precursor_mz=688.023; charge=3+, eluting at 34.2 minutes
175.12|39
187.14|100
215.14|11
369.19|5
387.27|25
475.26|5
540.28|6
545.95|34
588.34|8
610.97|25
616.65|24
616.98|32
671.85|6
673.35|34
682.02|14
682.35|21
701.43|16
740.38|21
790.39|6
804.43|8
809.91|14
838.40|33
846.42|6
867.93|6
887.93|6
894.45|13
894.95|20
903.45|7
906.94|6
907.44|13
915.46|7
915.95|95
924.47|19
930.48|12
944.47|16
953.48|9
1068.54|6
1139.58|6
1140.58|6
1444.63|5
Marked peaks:
y1 +R	175.12
y3 +VL	387.27
y10^2	671.85
y11^2 +H	740.38
y14^2 +PDR	924.47
y14^3	616.65
b2 +TI	215.14
b13^2	838.40
b14^2 +V	887.93
b15^2 +L	944.47
y6-17	804.43
y8-17	1068.54
y9-17	1139.58
y12-17^2	809.91
y14-18^2	915.46
y14-17^2	915.95
a2	187.14
parent-18^3	682.02
parent-17^3	682.35
int PDR	369.19
y14^3 13C	616.98
y9-17 13C	1140.58
Rank 1: TIPDRHWATYYRDVLR
Confidence: highly likely, 90%
Modifications: none
Explained intensity: 69%
Bonds covered: 6 of 15
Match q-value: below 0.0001
From protein: RagB/SusD domain protein (Fjoh_0404, A5FMX2)

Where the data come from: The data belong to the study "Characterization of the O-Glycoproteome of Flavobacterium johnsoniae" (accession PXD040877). The sample was sourced from Flavobacterium johnsoniae UW101. The sample: strain: UW101; extract: SDS-PAGE gel bands, trypsin digest. Peptides were produced with trypsin as the protease. Acquired on Orbitrap Fusion Lumos.